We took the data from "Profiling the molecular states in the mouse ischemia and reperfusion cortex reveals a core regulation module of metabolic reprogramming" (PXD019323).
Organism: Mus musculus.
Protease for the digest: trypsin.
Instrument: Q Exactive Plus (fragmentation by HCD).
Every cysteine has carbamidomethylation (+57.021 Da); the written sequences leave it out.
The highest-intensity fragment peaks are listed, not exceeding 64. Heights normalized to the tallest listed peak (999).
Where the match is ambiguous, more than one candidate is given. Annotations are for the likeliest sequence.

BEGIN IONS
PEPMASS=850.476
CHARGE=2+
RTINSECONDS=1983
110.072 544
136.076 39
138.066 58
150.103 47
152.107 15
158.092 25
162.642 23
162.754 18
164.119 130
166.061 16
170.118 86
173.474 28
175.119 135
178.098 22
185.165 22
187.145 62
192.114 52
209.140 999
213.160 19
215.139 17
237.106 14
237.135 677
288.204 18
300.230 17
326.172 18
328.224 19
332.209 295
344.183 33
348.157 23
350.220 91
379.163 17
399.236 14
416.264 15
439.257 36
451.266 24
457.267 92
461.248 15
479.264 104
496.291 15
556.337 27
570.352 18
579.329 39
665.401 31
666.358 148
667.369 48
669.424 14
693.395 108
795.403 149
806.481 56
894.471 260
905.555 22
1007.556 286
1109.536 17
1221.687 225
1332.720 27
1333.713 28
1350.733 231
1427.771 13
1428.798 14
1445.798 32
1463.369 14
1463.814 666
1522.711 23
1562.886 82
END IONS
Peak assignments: 175.119 [y1], 288.204 [y2], 416.264 [y3], 579.329 [y4], 666.358 [y5], 795.403 [y6], 894.471 [y7], 1007.556 [y8], 1221.687 [y9], 1350.733 [y10], 1463.814 [y11], 1562.886 [y12], 237.135 [b2], 350.220 [b3], 479.264 [b4], 693.395 [b5], 806.481 [b6], 905.555 [b7], 158.092 [y1-NH3], 399.236 [y3-NH3], 1332.720 [y10-H2O], 1333.713 [y10-NH3], 1445.798 [y11-H2O], 332.209 [b3-H2O], 461.248 [b4-H2O], 209.140 [a2], 451.266 [a4], 665.401 [a5], 185.165 [int VL-CO], 213.160 [int VL], 300.230 [int K[hydroxyisobutyryl]I-CO], 326.172 [int EK[hydroxyisobutyryl]-H2O], 328.224 [int K[hydroxyisobutyryl]I], 344.183 [int EK[hydroxyisobutyryl]], 379.163 [int SYQ], 439.257 [int LEK[hydroxyisobutyryl]-H2O], 457.267 [int LEK[hydroxyisobutyryl]], 556.337 [int VLEK[hydroxyisobutyryl]], 570.352 [int LEK[hydroxyisobutyryl]I], 110.072 [immonium H], 136.076 [immonium Y]
Ranked matches: {"HVLEK[hydroxyisobutyryl]IVESYQIR": 0.90}
Elemental formula: C77H126N20O23
Backbone bonds with an ion: 12 of 12
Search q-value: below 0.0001
Species: Mus musculus
Observed mass: 1698.937 Da
Order not shown by the fragments: none